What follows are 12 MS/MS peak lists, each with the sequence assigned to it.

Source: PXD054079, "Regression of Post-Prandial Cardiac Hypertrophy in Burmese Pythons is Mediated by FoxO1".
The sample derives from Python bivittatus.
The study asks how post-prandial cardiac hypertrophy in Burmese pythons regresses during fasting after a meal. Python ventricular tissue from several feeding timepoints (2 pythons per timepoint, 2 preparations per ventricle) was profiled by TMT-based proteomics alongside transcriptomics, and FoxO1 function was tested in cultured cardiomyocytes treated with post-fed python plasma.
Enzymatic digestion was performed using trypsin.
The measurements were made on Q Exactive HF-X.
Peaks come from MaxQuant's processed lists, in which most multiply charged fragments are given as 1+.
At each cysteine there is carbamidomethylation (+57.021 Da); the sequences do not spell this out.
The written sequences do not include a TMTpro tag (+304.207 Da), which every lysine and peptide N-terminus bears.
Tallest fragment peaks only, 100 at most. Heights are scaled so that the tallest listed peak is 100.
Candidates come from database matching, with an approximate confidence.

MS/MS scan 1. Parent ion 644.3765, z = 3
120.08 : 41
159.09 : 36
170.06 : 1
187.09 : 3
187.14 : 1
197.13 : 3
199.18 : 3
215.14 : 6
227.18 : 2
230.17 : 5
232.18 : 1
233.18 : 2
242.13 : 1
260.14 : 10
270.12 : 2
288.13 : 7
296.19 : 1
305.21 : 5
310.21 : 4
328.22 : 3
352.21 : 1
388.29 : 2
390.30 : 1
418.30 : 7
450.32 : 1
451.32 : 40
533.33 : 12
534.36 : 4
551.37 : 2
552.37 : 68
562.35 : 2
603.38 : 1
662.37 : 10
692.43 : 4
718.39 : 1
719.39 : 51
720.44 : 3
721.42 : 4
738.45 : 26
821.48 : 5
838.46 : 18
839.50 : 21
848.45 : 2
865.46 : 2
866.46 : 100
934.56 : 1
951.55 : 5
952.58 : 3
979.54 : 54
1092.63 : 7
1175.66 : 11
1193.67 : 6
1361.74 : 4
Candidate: LDEGFLITWTK, probability 99%
Precursor error: +0.8 ppm; Intensity explained: 95%; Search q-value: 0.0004
Assignments:
Imm-F	120.08
Imm-W	159.09
internal-IT-CO	187.14
internal-IT-H2O	197.13
internal-LI-CO	199.18
internal-IT	215.14
internal-LI	227.18
internal-TW-CO	260.14
internal-TW-H2O	270.12
internal-TW	288.13
cleaved tag	305.21
internal-LIT-H2O	310.21
internal-LIT	328.22
a1	390.30
b1	418.30
y1	451.32
b2	533.33
y2-H2O	534.36
y2	552.37
b3	662.37
b4	719.39
y3-H2O	720.44
y3-NH3	721.42
y3	738.45
y4-H2O	821.48
a5	838.46
y4	839.50
b5-H2O	848.45
b5	866.46
y5-H2O	934.56
a6	951.55
y5	952.58
b6	979.54
b7	1092.63
b8-H2O	1175.66
b8	1193.67
b9-H2O	1361.74

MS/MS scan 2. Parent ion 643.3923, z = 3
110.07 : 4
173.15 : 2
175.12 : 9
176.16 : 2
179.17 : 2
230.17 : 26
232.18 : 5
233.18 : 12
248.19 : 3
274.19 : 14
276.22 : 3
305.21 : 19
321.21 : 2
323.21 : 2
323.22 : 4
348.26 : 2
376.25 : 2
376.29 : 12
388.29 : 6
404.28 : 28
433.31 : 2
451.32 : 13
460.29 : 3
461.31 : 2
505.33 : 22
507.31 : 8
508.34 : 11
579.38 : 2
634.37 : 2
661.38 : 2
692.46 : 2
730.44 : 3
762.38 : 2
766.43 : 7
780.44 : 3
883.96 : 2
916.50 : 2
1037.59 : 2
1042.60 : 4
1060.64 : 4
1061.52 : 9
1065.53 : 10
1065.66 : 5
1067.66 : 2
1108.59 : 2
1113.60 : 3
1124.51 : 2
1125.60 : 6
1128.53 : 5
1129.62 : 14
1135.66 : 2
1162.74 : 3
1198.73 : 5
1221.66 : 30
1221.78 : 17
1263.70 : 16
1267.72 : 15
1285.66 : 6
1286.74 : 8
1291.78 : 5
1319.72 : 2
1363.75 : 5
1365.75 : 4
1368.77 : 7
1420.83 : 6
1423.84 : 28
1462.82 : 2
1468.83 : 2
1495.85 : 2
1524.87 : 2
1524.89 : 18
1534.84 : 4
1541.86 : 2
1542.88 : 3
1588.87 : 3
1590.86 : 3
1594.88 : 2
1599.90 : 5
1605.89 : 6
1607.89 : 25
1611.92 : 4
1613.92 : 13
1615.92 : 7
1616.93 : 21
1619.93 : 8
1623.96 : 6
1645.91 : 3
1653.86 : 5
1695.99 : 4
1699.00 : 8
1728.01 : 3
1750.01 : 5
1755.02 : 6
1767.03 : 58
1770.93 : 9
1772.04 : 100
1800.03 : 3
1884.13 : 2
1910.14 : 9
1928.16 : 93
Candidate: VTPQKEEGK, probability 99%
Precursor error: -0.5 ppm; Intensity explained: 30%; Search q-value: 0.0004
Assignments:
cleaved tag	305.21
a1	376.29
b1	404.28
y1-H2O	433.31
y1	451.32
b2	505.33
y2	508.34
b4	730.44
y4	766.43
b5	1162.74
y5	1198.73
b6	1291.78
b7	1420.83
y7	1423.84
y8	1524.89
precursor	1928.16

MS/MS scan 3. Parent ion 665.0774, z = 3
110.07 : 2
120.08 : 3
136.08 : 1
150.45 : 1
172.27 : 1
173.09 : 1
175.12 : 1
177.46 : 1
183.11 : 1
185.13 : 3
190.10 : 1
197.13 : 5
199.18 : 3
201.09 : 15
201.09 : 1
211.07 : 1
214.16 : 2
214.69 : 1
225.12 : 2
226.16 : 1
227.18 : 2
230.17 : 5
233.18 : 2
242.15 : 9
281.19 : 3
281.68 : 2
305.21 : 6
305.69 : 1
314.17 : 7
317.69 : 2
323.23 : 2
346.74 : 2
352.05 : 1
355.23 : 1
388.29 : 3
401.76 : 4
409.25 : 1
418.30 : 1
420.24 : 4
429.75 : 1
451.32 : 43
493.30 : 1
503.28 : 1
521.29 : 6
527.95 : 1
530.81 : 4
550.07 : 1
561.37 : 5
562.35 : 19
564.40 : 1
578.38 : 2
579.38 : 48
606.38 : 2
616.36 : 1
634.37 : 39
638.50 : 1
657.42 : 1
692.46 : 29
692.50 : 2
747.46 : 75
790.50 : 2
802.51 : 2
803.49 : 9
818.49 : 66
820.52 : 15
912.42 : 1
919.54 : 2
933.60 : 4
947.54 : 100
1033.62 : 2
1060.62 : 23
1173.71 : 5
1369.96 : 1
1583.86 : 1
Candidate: DTILAELLQIQK, probability 99%
Precursor error: -0.6 ppm; Intensity explained: 89%; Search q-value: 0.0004
Assignments:
internal-AE-CO	173.09
internal-LA	185.13
internal-IL-CO	199.18
internal-AE	201.09
internal-LQ-CO	214.16
y1(2+)	226.16
internal-IL	227.18
internal-LQ	242.15
y2-NH3(2+)	281.68
cleaved tag	305.21
internal-LAE	314.17
y3(2+)	346.74
internal-LLQ	355.23
b1	420.24
y1	451.32
a2	493.30
b2-H2O	503.28
b2	521.29
y2-H2O	561.37
y2-NH3	562.35
y2	579.38
a3	606.38
b3-H2O	616.36
b3	634.37
y3	692.46
b4	747.46
a5	790.50
y4-H2O	802.51
y4-NH3	803.49
b5	818.49
y4	820.52
a6	919.54
y5	933.60
b6	947.54
b7	1060.62
b8	1173.71

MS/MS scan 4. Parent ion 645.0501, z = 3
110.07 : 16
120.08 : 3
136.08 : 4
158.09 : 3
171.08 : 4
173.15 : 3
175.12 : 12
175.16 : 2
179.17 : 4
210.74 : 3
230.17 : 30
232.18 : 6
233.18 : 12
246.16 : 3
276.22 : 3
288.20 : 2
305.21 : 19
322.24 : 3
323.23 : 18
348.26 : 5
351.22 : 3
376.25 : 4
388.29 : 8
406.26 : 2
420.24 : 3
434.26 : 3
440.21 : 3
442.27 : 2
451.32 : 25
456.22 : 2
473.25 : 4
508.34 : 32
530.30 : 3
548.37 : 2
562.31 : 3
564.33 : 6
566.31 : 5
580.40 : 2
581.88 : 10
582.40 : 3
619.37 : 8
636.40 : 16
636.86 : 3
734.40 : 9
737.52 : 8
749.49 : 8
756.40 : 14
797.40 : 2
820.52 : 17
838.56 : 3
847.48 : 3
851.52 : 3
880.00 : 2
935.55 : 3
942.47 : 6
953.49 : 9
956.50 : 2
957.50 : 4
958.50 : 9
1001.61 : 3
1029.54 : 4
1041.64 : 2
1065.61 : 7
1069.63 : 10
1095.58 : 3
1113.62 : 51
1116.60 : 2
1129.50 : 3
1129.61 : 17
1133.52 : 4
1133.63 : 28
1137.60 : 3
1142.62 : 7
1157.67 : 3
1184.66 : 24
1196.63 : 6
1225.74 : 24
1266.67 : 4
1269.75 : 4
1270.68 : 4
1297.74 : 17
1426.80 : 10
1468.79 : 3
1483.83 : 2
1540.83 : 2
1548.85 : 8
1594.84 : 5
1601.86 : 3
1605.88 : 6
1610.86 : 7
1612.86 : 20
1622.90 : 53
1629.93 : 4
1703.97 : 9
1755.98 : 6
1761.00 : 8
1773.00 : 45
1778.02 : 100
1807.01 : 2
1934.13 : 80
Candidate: KTCDALQGK, probability 99%
Precursor error: +0.0 ppm; Intensity explained: 24%; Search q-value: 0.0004
Assignments:
cleaved tag	305.21
y1	451.32
y2	508.34
y3-NH3	619.37
y3	636.40
b1	737.52
y4	749.49
y5	820.52
b2	838.56
y6	935.55
y7	1095.58
b4	1113.62
b5	1184.66
y8	1196.63
a6	1269.75
b6	1297.74

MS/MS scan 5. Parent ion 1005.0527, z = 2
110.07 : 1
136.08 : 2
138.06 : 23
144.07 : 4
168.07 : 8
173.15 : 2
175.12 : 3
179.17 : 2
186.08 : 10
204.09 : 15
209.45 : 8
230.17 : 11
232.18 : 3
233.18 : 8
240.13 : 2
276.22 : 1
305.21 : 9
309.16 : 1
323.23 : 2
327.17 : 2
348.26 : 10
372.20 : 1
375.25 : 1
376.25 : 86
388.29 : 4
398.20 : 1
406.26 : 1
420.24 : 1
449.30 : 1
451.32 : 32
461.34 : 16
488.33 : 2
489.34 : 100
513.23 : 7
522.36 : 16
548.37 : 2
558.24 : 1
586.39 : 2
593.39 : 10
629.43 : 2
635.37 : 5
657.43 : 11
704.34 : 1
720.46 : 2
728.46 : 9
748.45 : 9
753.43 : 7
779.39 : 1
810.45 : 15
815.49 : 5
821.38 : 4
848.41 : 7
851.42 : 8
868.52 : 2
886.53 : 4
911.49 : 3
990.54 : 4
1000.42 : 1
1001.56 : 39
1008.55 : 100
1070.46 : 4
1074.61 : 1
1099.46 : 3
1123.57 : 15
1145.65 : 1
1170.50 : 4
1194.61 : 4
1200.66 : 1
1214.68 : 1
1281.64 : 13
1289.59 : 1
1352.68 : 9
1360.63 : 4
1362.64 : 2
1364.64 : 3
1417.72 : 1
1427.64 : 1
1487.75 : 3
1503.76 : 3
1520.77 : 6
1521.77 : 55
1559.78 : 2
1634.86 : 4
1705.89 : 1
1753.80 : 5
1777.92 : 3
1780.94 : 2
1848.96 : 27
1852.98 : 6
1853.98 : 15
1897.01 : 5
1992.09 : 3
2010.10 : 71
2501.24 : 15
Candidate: AIPAASADPTGCAAK, probability 99%
Precursor error: -0.0 ppm; Intensity explained: 58%; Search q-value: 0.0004
Assignments:
internal-PAA	240.13
cleaved tag	305.21
internal-PAAS	327.17
a1	348.26
b1	376.25
internal-PAASA	398.20
y1	451.32
a2	461.34
b2	489.34
internal-PAASAD	513.23
y2	522.36
internal-PTGCAA	558.24
b3	586.39
y3	593.39
a4	629.43
b4	657.43
b5	728.46
y4	753.43
y5	810.45
b6	815.49
b7-H2O	868.52
b7	886.53
y6	911.49
y7-H2O	990.54
b8	1001.56
y7	1008.55
y8	1123.57
y9	1194.61
y10	1281.64
y11	1352.68
b13	1487.75
y13	1520.77

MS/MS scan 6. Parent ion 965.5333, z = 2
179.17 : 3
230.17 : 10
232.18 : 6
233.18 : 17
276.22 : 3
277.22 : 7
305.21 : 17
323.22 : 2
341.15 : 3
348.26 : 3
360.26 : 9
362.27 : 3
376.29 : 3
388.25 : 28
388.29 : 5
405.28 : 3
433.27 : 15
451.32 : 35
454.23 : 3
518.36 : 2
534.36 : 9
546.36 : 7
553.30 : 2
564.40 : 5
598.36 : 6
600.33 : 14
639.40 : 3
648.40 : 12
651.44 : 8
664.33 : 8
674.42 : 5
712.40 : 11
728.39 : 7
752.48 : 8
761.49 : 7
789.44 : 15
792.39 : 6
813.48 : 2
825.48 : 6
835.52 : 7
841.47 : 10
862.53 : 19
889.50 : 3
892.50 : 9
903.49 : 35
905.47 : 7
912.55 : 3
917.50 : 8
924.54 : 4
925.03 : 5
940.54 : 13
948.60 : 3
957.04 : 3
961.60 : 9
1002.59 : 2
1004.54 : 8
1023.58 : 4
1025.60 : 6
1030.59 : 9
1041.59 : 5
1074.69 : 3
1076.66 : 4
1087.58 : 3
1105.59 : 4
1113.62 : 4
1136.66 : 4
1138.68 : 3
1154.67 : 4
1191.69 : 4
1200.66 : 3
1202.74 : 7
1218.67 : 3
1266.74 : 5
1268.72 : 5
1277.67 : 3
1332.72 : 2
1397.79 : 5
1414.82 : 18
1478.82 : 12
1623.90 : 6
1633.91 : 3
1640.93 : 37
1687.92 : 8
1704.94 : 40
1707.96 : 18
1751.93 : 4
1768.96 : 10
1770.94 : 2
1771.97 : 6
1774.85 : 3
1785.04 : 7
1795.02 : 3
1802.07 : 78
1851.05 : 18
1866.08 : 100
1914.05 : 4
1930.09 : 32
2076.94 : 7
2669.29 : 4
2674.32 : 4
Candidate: M[Oxidation]PDQLVTLNM[Oxidation]K, probability 90%
Precursor error: -2.1 ppm; Intensity explained: 29%; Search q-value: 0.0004
Assignments:
cleaved tag	305.21
y1	451.32
y2-CH4SO	534.36
y2	598.36
b3-CH4SO	600.33
y3-CH4SO	648.40
b3	664.33
y3	712.40
b4-CH4SO	728.39
y4-CH4SO	761.49
b4	792.39
y4	825.48
b5-CH4SO	841.47
y5-CH4SO	862.53
b5	905.47
b6-CH4SO	940.54
y6-CH4SO	961.60
b6	1004.54
y6	1025.60
b7-CH4SO	1041.59
y7-CH4SO	1074.69
b7-H2O	1087.58
b7	1105.59
y7	1138.68
b8-CH4SO	1154.67
b8-H2O	1200.66
y8-CH4SO	1202.74
b8	1218.67
y8	1266.74
b9-CH4SO	1268.72
b9	1332.72
y10-CH4SO	1414.82
y10	1478.82

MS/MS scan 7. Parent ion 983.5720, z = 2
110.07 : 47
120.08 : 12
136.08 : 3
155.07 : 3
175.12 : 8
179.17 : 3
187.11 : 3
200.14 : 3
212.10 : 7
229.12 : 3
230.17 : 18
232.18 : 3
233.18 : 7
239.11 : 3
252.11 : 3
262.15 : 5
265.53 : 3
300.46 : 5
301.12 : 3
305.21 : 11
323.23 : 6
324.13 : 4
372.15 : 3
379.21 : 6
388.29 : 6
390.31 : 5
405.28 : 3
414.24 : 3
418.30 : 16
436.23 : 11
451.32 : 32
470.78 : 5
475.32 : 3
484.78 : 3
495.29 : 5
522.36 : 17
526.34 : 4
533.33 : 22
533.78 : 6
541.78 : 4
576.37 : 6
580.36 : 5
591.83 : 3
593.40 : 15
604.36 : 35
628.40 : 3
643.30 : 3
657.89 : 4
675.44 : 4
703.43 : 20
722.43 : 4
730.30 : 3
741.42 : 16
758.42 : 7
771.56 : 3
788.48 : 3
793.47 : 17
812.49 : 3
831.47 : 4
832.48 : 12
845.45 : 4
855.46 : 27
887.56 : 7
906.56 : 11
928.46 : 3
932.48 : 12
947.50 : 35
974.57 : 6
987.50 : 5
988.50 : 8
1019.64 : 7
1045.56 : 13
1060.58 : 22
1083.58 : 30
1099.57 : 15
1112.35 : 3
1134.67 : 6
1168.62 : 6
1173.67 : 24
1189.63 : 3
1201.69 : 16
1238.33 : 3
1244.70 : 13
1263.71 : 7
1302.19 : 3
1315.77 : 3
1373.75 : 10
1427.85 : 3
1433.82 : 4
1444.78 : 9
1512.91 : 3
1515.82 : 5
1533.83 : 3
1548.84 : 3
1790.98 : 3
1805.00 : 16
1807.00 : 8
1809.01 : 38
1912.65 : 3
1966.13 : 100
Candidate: LDAVEDLLAEAAK, probability 99%
Precursor error: +0.8 ppm; Intensity explained: 49%; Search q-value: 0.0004
Assignments:
cleaved tag	305.21
a1	390.31
b1	418.30
y1	451.32
y2	522.36
b2	533.33
a3	576.37
y3	593.40
b3	604.36
a4	675.44
b4	703.43
y4	722.43
y5	793.47
b5	832.48
y6	906.56
b6	947.50
precursor-H2O(2+)	974.57
y7	1019.64
b7	1060.58
y8	1134.67
b8	1173.67
b9	1244.70
y9	1263.71
b10	1373.75
y11	1433.82
b11	1444.78
b12	1515.82
y12	1548.84
precursor	1966.13

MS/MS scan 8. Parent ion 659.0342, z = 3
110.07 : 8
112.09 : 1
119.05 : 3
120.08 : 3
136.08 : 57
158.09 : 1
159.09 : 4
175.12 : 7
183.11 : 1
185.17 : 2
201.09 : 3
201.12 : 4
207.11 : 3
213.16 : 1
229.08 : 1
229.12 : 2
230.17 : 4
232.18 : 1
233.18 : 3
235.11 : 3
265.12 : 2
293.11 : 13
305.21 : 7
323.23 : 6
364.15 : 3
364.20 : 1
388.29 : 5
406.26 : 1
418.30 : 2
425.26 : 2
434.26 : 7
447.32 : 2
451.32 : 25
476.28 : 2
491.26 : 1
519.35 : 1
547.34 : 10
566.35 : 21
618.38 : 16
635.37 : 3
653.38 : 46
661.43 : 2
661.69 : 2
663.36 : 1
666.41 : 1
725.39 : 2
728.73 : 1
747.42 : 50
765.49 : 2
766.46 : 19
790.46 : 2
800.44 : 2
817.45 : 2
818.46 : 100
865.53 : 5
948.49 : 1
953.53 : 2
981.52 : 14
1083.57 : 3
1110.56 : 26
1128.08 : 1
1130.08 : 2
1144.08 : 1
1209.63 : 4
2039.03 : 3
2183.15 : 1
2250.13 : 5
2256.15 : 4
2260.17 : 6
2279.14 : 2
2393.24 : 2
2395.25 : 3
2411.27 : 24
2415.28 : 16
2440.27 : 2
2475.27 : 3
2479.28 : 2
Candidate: EIAEAYEVLSDK, probability 99%
Precursor error: +0.1 ppm; Intensity explained: 75%; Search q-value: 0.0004
Assignments:
Imm-Y	136.08
internal-LS-H2O	183.11
internal-VL-CO	185.17
internal-AE	201.09
internal-LS	201.12
internal-AY-CO	207.11
internal-VL	213.16
internal-EV	229.12
internal-AY	235.11
internal-YE-CO	265.12
internal-YE	293.11
cleaved tag	305.21
internal-EAY	364.15
a1	406.26
b1	434.26
y1	451.32
a2	519.35
b2	547.34
y2	566.35
b3	618.38
y3-H2O	635.37
y3	653.38
b4	747.42
y4	766.46
a5	790.46
b5-H2O	800.44
b5	818.46
y5	865.53
a6	953.53
b6	981.52
b7	1110.56
b8	1209.63

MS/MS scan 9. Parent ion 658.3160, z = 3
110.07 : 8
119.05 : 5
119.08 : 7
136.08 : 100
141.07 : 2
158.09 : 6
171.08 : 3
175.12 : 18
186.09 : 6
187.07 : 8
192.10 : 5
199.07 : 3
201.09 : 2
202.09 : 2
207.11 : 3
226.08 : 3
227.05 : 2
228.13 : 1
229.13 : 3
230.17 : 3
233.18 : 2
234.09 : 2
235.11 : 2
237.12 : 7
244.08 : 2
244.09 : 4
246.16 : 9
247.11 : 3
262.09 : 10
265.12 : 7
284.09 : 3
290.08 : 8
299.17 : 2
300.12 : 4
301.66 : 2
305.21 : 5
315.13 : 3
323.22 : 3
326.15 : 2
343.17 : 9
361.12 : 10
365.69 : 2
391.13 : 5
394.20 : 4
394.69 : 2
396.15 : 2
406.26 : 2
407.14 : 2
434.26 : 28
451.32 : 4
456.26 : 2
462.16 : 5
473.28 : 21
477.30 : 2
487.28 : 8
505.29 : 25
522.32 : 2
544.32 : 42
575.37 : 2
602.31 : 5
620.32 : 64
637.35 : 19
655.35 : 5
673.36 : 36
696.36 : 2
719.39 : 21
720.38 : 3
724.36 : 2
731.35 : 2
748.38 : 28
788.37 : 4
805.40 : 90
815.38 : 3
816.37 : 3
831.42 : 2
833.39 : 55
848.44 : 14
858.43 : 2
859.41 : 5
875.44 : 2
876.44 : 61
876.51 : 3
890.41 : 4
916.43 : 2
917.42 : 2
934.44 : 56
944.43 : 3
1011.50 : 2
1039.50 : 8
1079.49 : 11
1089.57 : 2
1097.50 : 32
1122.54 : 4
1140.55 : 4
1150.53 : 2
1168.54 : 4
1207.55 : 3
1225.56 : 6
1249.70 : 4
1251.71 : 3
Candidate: EADQGAYTCEAINAR, probability 99%
Precursor error: -1.0 ppm; Intensity explained: 86%; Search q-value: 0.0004
Assignments:
Imm-Y	136.08
y1-NH3	158.09
y1	175.12
internal-QG	186.09
internal-AD	187.07
internal-EA	201.09
internal-AY-CO	207.11
internal-IN	228.13
y2-NH3	229.13
internal-TC-CO	234.09
internal-AY	235.11
internal-YT-CO	237.12
internal-TC-H2O	244.08
internal-DQ	244.09
y2	246.16
internal-YT-H2O	247.11
internal-TC	262.09
internal-YT	265.12
internal-CE	290.08
internal-AIN	299.17
cleaved tag	305.21
internal-ADQ	315.13
y3-NH3	343.17
internal-CEA	361.12
internal-TCE	391.13
a1	406.26
b1	434.26
y4-NH3	456.26
internal-TCEA	462.16
y4	473.28
a2	477.30
b2-H2O	487.28
b2	505.29
y5	544.32
b3-H2O	602.31
b3	620.32
y6-H2O	655.35
y6	673.36
a4	720.38
b4-NH3	731.35
b4	748.38
b5-NH3	788.37
b5	805.40
y7-H2O	815.38
y7-NH3	816.37
y7	833.39
a6	848.44
b6-H2O	858.43
b6-NH3	859.41
b6	876.44
y8-H2O	916.43
y8-NH3	917.42
y8	934.44
a7	1011.50
b7	1039.50
y9-H2O	1079.49
y9	1097.50
b8-H2O	1122.54
b8	1140.55
y10-H2O	1150.53
y10	1168.54
y11-H2O	1207.55
y11	1225.56

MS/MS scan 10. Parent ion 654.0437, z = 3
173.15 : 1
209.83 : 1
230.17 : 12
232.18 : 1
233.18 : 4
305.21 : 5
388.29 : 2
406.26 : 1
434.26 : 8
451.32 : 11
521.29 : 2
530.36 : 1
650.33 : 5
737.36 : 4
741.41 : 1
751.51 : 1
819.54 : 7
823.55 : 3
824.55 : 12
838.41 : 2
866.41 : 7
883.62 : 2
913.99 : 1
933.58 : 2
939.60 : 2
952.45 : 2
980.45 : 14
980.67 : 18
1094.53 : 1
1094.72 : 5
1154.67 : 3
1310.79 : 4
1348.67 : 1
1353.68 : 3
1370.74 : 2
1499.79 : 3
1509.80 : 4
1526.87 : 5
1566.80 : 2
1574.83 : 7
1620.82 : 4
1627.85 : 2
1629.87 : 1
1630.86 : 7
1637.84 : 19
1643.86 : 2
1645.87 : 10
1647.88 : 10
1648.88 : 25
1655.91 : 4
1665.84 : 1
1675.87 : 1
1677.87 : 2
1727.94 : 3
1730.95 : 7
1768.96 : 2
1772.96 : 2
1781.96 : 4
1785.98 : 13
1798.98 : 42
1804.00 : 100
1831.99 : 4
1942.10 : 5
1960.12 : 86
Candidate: ESESENPKK, probability 99%
Precursor error: -0.1 ppm; Intensity explained: 35%; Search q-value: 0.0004
Assignments:
cleaved tag	305.21
a1	406.26
b1	434.26
y1	451.32
b2	521.29
b3	650.33
b4	737.36
a5	838.41
b5	866.41
y2	883.62
a6	952.45
b6	980.45
y3	980.67
y4	1094.72
y6	1310.79
b8	1509.80
y8	1526.87
precursor	1960.12

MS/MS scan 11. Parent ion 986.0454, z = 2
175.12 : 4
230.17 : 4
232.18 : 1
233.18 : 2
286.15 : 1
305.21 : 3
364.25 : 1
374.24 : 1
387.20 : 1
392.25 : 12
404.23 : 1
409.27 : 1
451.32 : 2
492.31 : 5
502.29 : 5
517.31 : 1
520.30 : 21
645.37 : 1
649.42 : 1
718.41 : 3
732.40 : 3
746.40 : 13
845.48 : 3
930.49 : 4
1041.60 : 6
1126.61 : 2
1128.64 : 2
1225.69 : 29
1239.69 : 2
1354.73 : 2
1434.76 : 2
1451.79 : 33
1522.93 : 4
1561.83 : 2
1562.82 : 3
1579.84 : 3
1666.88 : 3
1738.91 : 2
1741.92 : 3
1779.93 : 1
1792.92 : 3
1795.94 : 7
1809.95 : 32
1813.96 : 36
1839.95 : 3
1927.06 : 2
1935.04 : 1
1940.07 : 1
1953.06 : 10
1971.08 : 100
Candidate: SQPEPSPVLSQLTQR, probability 99%
Precursor error: +0.3 ppm; Intensity explained: 69%; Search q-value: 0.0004
Assignments:
y1	175.12
y2-NH3	286.15
cleaved tag	305.21
a1	364.25
y3-NH3	387.20
b1	392.25
y3	404.23
a2	492.31
b2-H2O	502.29
y4	517.31
b2	520.30
y5	645.37
a4	718.41
y6	732.40
b4	746.40
y7	845.48
b6	930.49
y9	1041.60
b8	1126.61
y10	1128.64
y11	1225.69
b9	1239.69
y12	1354.73
y13-NH3	1434.76
y13	1451.79
y14-H2O	1561.83
y14-NH3	1562.82
y14	1579.84
precursor	1971.08

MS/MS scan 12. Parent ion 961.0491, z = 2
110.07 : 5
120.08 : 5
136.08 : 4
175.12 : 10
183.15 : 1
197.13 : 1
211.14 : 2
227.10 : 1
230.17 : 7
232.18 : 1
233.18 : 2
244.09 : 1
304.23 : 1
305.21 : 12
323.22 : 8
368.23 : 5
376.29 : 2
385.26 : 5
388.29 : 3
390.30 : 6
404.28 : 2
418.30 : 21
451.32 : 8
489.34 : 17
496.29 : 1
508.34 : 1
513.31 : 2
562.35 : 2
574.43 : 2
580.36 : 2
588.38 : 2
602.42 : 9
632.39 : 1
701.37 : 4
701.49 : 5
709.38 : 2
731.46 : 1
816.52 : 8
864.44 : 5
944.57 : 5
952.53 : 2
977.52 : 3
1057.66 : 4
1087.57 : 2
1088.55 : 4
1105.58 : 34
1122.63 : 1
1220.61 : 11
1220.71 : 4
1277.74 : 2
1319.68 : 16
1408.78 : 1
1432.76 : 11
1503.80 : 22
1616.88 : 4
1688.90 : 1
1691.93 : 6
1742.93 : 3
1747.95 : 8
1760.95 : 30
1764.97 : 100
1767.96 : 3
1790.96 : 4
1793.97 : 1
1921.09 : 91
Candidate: LAIVDQLYGMQPLR, probability 99%
Precursor error: +0.5 ppm; Intensity explained: 60%; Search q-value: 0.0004
Assignments:
Imm-Y	136.08
y1	175.12
internal-PL-CO	183.15
internal-PL	211.14
internal-DQ	244.09
cleaved tag	305.21
y3-NH3	368.23
y3	385.26
a1	390.30
b1	418.30
b2	489.34
y4-NH3	496.29
y4	513.31
a3	574.43
b3	602.42
y6	701.37
b4	701.49
b5	816.52
y7	864.44
b6	944.57
precursor-NH3(2+)	952.53
y8	977.52
b7	1057.66
y9-NH3	1088.55
y9	1105.58
y10	1220.61
b8	1220.71
b9	1277.74
y11	1319.68
b10	1408.78
y12	1432.76
y13	1503.80
b12-NH3	1616.88
precursor	1921.09